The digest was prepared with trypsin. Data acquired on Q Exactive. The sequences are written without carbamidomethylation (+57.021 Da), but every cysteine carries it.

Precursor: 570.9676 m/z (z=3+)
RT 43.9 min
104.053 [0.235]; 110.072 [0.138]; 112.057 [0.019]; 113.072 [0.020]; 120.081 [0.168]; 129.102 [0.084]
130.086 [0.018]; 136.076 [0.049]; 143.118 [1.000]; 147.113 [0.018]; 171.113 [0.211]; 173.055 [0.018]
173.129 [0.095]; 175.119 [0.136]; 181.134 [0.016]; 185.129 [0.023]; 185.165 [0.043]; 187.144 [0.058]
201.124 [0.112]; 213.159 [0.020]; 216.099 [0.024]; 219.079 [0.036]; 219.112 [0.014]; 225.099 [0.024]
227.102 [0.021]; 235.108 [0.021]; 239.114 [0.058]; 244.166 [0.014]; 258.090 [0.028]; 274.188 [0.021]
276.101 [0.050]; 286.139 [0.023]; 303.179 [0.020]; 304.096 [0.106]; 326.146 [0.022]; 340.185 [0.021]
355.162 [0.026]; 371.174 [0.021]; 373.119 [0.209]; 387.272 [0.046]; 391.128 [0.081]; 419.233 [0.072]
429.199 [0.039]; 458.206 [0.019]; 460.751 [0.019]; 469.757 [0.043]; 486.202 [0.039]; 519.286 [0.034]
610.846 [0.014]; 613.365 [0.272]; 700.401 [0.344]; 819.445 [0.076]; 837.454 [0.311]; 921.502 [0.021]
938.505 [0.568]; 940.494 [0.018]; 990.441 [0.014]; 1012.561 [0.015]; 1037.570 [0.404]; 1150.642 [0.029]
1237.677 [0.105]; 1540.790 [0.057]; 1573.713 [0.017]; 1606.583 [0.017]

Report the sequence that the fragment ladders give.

Charge 3+ and m/z 570.9676 put the neutral mass of the precursor at 1709.881 Da.

y ladder as read from the C-terminus, with water plus a proton (19.018) as the base:
y1 175.119: +156.101 = R
y2 274.188: +99.069 = V
y3 387.272: +113.084 = L/I
y5 613.365: +226.093 = a gap that fits E + P (order open)
y6 700.401: +87.036 = S
y7 837.454: +137.053 = H
y8 938.505: +101.051 = T
y9 1037.570: +99.065 = V
y10 1150.642: +113.072 = L/I
y11 1237.677: +87.035 = S
From the final y ion to the full peptide (MH+): 473.21 = a stretch that the mass alone does not identify

b ions, from the N-terminus, starting at a proton (1.007):
b2 171.113: +170.106 = a gap that fits A + V, or G + L/I (order open)
b3 286.139: +115.026 = D

Given the precursor mass, the b ion at 286.139 and the y ion at 1237.677 break bonds that are 188.08 apart: a gap that fits G + M, or S + T (order open)

Partial sequence: <170.106>D<188.08>SLVTHS<226.093>LVR. L is written for L/I.

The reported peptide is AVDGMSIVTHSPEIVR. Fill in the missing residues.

The gap of 170.106 is AV, calculated 170.106.
The gap of 188.08 is GM, calculated 188.062.
The gap of 226.093 is PE, calculated 226.095.
Peptide mass: 1709.877 Da (calculated).

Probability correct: 0.99
Annotated peaks:
mz,ion
175.119,y(1)
274.188,y(2)
387.272,y(3)
613.365,y(5)
700.401,y(6)
837.454,y(7)
419.233,y(7)++
938.505,y(8)
469.757,y(8)++
1037.570,y(9)
519.286,y(9)++
1150.642,y(10)
1237.677,y(11)
1540.790,y(14)
171.113,b(2)
286.139,b(3)
819.445,y(7)-H2O
460.751,y(8)-H2O++
143.118,a(2)
173.055,int DG
173.129,int SI-CO
185.165,int IV-CO
201.124,int SI
213.159,int IV
219.079,int MS
225.099,int HS
227.102,int PE
239.114,int TH
258.090,int GMS-H2O
276.101,int GMS
304.096,int DGM
326.146,int THS
340.185,int PEI
391.128,int DGMS
104.053,imm. M
110.072,imm. H